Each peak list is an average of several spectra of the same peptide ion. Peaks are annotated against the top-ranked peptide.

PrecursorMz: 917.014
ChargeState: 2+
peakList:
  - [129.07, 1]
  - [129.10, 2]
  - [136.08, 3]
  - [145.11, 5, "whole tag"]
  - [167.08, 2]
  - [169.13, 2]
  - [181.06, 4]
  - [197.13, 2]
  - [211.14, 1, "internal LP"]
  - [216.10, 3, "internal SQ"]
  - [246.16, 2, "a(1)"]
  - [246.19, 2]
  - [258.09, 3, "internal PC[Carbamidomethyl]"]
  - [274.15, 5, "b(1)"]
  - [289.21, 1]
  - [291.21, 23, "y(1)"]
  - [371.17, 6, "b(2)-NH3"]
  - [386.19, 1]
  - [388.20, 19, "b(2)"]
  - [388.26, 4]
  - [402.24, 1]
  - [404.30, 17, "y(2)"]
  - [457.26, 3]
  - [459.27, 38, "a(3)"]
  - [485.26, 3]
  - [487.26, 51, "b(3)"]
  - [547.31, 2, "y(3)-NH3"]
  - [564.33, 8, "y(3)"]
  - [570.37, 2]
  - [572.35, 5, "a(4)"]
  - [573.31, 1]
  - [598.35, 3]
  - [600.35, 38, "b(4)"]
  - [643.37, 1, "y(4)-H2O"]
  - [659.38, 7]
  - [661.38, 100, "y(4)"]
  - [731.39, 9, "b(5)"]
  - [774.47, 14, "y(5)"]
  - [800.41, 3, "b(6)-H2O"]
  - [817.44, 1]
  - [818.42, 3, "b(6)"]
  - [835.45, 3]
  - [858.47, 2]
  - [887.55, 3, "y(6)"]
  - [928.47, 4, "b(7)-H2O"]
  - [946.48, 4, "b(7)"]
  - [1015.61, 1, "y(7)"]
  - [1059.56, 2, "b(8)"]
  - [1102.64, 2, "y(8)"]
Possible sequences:
* [iTRAQ4plex]-ENVIMSQILPC[Carbamidomethyl]IK[iTRAQ4plex] - 99%
PTMs: an iTRAQ 4-plex tag on the N-terminus, carbamidomethylation on C11 and an iTRAQ 4-plex tag on K13 | Monoisotopic mass: 1832.0143 Da | Order not fixed by the main ion series: none

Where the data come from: organism=Plasmodium falciparum. Tandem mass spectra were obtained by HCD.